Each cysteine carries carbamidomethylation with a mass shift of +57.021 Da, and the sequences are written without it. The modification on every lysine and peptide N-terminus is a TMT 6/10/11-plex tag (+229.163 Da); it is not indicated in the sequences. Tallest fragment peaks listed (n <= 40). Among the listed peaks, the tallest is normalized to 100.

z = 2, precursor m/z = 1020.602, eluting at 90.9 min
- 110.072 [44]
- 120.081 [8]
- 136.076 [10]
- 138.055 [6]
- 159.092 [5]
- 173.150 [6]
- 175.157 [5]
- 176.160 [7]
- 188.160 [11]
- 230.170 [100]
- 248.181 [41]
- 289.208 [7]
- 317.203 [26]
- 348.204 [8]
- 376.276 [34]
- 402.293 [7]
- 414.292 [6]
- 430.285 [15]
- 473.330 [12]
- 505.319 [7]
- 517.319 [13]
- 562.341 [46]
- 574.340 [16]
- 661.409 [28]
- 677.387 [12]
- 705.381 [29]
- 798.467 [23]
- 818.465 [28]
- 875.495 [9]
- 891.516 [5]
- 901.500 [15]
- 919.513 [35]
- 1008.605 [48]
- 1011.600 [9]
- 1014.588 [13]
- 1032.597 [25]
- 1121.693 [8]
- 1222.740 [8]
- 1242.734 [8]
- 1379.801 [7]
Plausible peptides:
* SLSGMLTLPLHVGEK, 99%
Mods: only the fixed ones | Backbone bonds with an ion: 13 of 14 | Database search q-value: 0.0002 | Source protein: Protein HP-20 homolog (Q2KIT0) | Position in protein: 151-165
Peak assignments:
110.072,imm. H
230.170,whole tag
289.208,a1
317.203,b1
348.204,int PLH
376.276,y1
402.293,a2
430.285,b2
505.319,y2
517.319,b3
562.341,y3
574.340,b4
661.409,y4
677.387,a5
705.381,b5
798.467,y5
818.465,b6
891.516,a7
901.500,b7-18
919.513,b7
1008.605,y7
1011.600,precursor-18^2
1014.588,b8-18
1032.597,b8
1121.693,y8
1222.740,y9
1242.734,b10
1379.801,b11

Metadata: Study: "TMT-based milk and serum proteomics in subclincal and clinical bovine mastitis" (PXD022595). Sampled organism(s): Bos taurus. Recorded for this sample: material: serum. Enzyme used for proteolysis: trypsin. These spectra were measured on Q Exactive.